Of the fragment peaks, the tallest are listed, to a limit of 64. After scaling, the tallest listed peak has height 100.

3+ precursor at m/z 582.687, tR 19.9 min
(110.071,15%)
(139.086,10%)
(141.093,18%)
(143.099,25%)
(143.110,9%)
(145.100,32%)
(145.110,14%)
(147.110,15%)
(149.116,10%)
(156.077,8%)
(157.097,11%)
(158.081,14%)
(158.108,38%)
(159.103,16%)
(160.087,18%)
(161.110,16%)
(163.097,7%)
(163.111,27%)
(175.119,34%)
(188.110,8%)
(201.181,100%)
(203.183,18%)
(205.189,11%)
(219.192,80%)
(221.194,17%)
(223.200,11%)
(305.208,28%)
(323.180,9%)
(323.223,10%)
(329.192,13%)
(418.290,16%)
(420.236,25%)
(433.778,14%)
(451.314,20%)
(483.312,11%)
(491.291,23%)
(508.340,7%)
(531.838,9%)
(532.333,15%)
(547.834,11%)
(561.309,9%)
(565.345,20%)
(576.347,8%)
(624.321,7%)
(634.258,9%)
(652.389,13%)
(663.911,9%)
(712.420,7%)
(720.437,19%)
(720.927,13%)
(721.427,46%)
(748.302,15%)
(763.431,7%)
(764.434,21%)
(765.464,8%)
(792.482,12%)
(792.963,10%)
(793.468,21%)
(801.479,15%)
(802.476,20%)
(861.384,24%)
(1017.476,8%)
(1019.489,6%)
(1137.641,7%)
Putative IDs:
1. [+304.2054]-DK[+304.2054]ELGSGK[+304.2054] (0.90)
Formula: C55[13C]21H132N19[15N]3O23; Calculated monoisotopic mass: 1745.0451 Da; Explained intensity: 13%; Bonds covered: 6 of 7; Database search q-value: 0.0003; Neutral mass: 1745.039 Da; Order taken from the database: K2-E3
Peak assignments:
| m/z | ion |
|---|---|
| 305.208 | cleaved tag |
| 420.236 | b1 |
| 451.314 | y1 |
| 491.291 | b3^2 |
| 508.340 | y2 |
| 547.834 | b4^2 |
| 576.347 | b5^2 |
| 652.389 | y4 |
| 663.911 | y7^2 |
| 765.464 | y5 |

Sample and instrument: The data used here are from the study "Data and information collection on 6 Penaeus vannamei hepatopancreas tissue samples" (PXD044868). Derived from Penaeus vannamei. The protein sample was treated with trypsin for digestion. The measurements were made on Q Exactive HF.